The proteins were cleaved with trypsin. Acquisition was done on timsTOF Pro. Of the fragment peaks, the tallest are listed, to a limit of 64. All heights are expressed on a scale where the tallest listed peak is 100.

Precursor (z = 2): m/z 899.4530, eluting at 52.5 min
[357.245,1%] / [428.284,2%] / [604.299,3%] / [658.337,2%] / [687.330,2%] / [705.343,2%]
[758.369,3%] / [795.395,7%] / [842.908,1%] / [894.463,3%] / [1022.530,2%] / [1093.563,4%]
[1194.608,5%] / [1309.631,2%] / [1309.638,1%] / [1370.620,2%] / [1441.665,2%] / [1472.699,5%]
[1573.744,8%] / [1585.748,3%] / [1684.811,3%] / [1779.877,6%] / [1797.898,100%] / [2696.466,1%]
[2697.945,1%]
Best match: HYFGVSAFLATGGDVTR
Est. probability: 0.90
Modified residues: none
Formula: C82H120N22O24
Monoisotopic mass: 1796.8846 Da
Precursor mass error: +3.8 ppm
Matched intensity: 8%
Bond coverage: 4 of 16
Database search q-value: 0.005
Precursor neutral mass: 1796.891 Da
Order taken from the database: H1-V5, S6-L9, G12-R17
Labelled peaks: 604.299 = b5+; 1022.530 = b9+; 1093.563 = b10+; 1194.608 = b11+